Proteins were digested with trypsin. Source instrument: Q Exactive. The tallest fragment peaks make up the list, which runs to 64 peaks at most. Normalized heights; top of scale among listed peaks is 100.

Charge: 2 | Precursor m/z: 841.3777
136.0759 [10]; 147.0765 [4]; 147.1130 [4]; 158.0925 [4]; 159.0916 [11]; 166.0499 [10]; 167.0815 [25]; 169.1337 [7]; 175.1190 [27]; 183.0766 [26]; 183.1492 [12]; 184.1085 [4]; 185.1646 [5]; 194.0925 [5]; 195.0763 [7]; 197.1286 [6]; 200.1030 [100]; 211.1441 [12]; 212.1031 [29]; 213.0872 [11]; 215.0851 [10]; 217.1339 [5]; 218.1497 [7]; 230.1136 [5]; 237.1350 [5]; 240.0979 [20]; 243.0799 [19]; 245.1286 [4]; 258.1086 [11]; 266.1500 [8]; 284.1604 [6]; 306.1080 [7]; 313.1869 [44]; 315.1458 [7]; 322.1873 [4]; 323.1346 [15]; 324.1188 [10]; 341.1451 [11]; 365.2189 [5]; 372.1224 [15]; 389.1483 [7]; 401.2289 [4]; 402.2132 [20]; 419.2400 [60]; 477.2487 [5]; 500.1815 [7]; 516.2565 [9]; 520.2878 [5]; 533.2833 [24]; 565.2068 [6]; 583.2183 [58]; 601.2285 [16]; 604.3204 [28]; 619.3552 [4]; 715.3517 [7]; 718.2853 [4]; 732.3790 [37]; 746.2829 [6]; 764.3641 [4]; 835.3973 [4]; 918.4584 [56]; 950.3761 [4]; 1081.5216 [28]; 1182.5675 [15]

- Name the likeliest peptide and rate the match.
  (pyro)-QMEQTYWQANPFR
ID confidence: 99%

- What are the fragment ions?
  136.0759: imm. Y, 158.0925: y1-NH3+, 159.0916: imm. W, 175.1190: y1+, 184.1085: internal-NP-CO, 212.1031: internal-NP, 215.0851: a2+, 217.1339: internal-PF-CO, 230.1136: internal-QT, 240.0979: internal-EQ-H2O, 243.0799: b2+, 245.1286: internal-PF, 258.1086: internal-EQ, 315.1458: internal-WQ, 322.1873: y2+, 372.1224: b3+, 389.1483: internal-MEQ, 401.2289: y3-H2O+, 402.2132: y3-NH3+, 419.2400: y3+, 500.1815: b4+, 516.2565: y4-NH3+, 533.2833: y4+, 583.2183: b5-H2O+, 601.2285: b5+, 604.3204: y5+, 715.3517: y6-NH3+, 732.3790: y6+, 746.2829: b6-H2O+, 918.4584: y7+, 950.3761: b7+, 1081.5216: y8+, 1182.5675: y9+
Probably co-isolated: AQLVPLPVSVHVEFAVAATDC(cam)VAK (3+), giving 147.1130: y1+, 200.1030: b2+, 218.1497: y2+, 313.1869: b3+, 477.2487: y4+, 764.3641: y7+, 835.3973: y8+